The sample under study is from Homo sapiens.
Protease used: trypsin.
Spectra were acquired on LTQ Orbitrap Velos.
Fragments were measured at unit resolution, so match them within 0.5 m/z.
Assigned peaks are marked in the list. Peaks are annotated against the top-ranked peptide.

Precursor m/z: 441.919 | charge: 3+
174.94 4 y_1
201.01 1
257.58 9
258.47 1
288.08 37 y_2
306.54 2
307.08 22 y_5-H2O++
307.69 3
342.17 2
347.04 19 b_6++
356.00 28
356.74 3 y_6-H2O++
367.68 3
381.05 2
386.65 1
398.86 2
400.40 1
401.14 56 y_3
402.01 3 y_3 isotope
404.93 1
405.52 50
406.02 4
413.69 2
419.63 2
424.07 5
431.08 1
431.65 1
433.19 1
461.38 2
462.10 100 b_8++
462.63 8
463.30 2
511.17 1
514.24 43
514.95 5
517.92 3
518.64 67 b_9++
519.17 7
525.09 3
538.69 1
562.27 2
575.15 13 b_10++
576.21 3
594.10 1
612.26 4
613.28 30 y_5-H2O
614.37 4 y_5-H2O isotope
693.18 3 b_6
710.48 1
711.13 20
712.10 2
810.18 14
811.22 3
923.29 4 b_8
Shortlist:
* ITQHNVTELLR (prob. 80%)
* something else (prob. 20%)
Measured neutral mass: 1322.735 Da